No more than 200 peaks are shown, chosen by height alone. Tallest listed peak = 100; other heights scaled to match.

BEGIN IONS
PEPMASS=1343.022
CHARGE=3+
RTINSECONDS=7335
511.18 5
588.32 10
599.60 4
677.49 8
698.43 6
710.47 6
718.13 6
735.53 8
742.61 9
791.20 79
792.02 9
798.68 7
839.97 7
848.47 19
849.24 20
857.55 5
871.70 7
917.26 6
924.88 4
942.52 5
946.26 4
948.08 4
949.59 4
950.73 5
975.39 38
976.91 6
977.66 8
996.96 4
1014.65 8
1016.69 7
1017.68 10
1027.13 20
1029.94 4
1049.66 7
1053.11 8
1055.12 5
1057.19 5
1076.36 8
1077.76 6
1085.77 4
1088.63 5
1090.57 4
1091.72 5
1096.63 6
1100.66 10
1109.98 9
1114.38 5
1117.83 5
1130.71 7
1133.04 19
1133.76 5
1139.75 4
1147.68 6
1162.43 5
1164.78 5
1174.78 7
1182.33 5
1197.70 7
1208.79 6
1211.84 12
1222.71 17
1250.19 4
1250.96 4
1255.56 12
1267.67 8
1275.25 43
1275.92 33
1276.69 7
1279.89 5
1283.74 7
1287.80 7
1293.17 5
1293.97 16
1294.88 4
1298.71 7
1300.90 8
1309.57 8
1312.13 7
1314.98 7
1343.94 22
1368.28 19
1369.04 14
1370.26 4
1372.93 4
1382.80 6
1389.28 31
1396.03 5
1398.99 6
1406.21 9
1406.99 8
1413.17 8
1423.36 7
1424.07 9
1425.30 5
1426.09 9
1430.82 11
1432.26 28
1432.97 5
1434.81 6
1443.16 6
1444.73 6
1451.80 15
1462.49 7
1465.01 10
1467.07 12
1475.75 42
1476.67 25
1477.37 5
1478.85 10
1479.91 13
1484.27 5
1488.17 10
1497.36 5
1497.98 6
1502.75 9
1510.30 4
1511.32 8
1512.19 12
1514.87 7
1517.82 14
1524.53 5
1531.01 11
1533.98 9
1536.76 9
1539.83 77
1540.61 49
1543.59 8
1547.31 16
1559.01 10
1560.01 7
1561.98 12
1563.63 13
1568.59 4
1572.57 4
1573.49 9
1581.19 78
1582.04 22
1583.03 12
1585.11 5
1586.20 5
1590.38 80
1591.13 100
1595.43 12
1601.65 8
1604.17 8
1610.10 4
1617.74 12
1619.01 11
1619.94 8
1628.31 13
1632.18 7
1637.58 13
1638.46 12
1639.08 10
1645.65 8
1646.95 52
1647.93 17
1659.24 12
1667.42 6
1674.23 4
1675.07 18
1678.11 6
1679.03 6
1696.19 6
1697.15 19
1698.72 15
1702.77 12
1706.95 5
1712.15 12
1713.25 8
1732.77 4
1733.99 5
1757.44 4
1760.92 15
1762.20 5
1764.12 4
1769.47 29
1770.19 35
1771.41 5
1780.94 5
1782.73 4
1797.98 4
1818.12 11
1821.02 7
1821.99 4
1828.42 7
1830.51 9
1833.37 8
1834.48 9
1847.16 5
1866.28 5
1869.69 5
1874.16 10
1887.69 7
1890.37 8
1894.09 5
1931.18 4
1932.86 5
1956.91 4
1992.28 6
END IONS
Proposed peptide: DFVKNMITGASQADNAVLVVAADDGVAPQ(deam)TREHVFLAR 35%
Annotated peaks: b6+ (735.53), y6+ (742.61), b7+ (848.47), y15++ (849.24), y7+ (871.70), b8+ (949.59), y18++ (977.66), y19++ or y30+++ (1027.13), b10+ (1077.76), b11+ (1164.78), y24++ (1275.25), y26++ (1368.28), y12+ (1426.09), y27++ (1432.26), y28++ (1475.75), b14+ (1478.85), y29++ (1511.32), y30++ (1539.83), y31++ (1590.38), y32++ (1646.95), y15+ (1697.15), b33++ (1712.15), y34++ (1769.47)

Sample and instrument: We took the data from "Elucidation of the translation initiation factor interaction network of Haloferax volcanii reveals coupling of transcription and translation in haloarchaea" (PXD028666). Sample species: Haloferax volcanii. Digest: trypsin. The spectra come from LTQ Orbitrap Velos, and fragmentation was by CID. Fragment m/z values are accurate only to about 0.5.